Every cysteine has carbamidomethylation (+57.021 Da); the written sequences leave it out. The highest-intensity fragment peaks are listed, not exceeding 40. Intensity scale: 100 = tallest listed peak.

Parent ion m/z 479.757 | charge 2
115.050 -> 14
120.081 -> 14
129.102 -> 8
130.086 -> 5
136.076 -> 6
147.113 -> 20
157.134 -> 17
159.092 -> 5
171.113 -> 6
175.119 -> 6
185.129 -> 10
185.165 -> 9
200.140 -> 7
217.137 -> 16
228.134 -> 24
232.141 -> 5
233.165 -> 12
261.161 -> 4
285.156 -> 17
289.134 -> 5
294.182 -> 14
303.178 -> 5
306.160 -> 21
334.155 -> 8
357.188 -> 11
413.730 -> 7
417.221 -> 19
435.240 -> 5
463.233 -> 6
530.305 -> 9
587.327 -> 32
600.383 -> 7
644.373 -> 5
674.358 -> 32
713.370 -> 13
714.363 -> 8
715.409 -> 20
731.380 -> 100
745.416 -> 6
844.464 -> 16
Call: [Carbamyl]-ALGSGLNAGR, probability 0.85
Molecular formula: C38H67N15O14
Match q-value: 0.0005
Precursor neutral mass: 957.499 Da
Ion assignments:
mz,ion
115.050,b1+
171.113,internal LG
175.119,y1+
200.140,a2+
228.134,b2+
232.141,y2+
285.156,b3+
303.178,y3+
357.188,y8-H2O++
413.730,y9-H2O++
417.221,y4+
530.305,y5+
587.327,y6+
674.358,y7+
713.370,y8-H2O+
731.380,y8+
844.464,y9+

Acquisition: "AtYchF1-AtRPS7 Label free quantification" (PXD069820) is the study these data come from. Organism(s): Arabidopsis thaliana. Total protein from 11-day-old whole seedlings, chloroform-methanol precipitation, urea lysis, DTT/iodoacetamide, overnight tryptic digestion, C18 desalting; label-free LC-MS/MS on an Orbitrap Fusion Lumos. Recorded for this sample: material: whole seedlings; time: 11 days old. Enzyme: trypsin. The fragmentation method was HCD, and the measurements were made on Orbitrap Fusion Lumos.